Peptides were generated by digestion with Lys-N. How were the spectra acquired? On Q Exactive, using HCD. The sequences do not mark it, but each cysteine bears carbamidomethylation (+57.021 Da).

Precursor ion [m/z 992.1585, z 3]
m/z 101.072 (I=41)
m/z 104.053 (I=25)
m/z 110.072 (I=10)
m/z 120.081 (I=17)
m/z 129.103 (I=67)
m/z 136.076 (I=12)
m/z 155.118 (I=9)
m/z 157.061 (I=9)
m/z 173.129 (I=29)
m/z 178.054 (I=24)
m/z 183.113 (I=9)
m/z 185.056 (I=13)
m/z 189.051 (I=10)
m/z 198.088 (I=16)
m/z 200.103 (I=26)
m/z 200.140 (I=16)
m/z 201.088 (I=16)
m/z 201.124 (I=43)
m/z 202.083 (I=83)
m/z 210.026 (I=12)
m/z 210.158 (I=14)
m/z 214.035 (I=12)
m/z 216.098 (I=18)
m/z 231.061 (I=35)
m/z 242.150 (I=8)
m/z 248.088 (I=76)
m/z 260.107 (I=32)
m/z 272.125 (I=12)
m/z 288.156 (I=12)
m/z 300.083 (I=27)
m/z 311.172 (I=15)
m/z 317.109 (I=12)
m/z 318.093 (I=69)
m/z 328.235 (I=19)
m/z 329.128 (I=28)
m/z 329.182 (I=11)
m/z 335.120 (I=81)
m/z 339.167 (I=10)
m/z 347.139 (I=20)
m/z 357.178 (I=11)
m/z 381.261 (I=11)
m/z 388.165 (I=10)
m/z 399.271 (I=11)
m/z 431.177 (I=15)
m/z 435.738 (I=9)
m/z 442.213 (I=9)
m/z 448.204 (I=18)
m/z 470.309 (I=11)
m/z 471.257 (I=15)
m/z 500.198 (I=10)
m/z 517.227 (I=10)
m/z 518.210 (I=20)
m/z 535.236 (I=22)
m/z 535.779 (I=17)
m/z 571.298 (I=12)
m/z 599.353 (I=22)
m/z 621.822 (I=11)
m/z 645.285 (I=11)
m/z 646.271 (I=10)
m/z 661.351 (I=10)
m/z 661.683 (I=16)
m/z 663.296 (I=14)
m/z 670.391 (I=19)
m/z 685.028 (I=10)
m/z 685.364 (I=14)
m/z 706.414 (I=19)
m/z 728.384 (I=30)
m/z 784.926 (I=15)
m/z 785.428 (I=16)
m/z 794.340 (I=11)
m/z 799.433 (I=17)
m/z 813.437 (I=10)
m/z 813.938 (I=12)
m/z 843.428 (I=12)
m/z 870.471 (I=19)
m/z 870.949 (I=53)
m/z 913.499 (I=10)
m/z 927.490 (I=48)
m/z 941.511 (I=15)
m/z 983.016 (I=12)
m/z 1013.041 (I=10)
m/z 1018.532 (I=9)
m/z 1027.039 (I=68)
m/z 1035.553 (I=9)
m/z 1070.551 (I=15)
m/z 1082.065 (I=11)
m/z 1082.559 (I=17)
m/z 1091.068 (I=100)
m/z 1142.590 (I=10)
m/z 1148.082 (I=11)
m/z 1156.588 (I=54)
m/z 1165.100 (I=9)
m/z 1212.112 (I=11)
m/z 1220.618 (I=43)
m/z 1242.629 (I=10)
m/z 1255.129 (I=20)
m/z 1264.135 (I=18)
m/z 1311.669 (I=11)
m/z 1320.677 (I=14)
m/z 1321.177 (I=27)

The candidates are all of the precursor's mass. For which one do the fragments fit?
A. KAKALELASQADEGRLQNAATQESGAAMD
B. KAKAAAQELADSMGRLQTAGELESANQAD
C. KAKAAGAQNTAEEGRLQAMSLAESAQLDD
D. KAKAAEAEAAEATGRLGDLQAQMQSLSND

D, namely KAKAAEAEAAEATGRLGDLQAQMQSLSND.

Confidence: very high
Fragment assignments:
* 101.072 = imm(Q)
* 104.053 = imm(M)
* 173.129 = SL-CO internal
* 183.113 = b2-NH3
* 198.088 = QS-H2O internal
* 200.103 = QA internal
* 200.140 = b2
* 201.088 = AE internal
* 201.124 = SL internal
* 202.083 = SN internal
* 216.098 = QS internal
* 231.061 = y2-NH3
* 242.150 = LQ internal
* 248.088 = y2
* 260.107 = QM internal
* 272.125 = AAE internal
* 288.156 = SLS internal
* 311.172 = QSL-H2O internal
* 317.109 = y3-H2O
* 318.093 = y3-NH3
* 328.235 = b3
* 329.128 = MQS-H2O internal
* 329.182 = QSL internal
* 335.120 = y3
* 347.139 = MQS internal
* 357.178 = DLQ internal
* 381.261 = b4-H2O
* 388.165 = QMQ internal
* 399.271 = b4
* 431.177 = y4-NH3
* 435.738 = b9++
* 448.204 = y4
* 470.309 = b5
* 471.257 = b10++
* 517.227 = y5-H2O
* 518.210 = y5-NH3
* 535.236 = y5
* 535.779 = b11++
* 571.298 = b12++
* 599.353 = b6
* 621.822 = b13++
* 645.285 = y6-H2O
* 646.271 = y6-NH3
* 663.296 = y6
* 670.391 = b7
* 728.384 = b15++
* 784.926 = b16++
* 785.428 = b16++ M+1
* 794.340 = y7
* 799.433 = b8
* 813.437 = b17++
* 813.938 = b17++ M+1
* 870.471 = b9
* 870.949 = b18++
* 927.490 = b19++
* 941.511 = b10
* 983.016 = b20-NH3++
* 1018.532 = b21-NH3++
* 1027.039 = b21++
* 1070.551 = b11
* 1082.065 = b22-H2O++
* 1082.559 = b22-NH3++
* 1091.068 = b22++
* 1148.082 = b23-NH3++
* 1156.588 = b23++
* 1212.112 = b24-NH3++
* 1220.618 = b24++
* 1242.629 = b13
* 1255.129 = b25-H2O++
* 1264.135 = b25++
* 1311.669 = b26-H2O++
* 1320.677 = b26++
* 1321.177 = b26++ M+1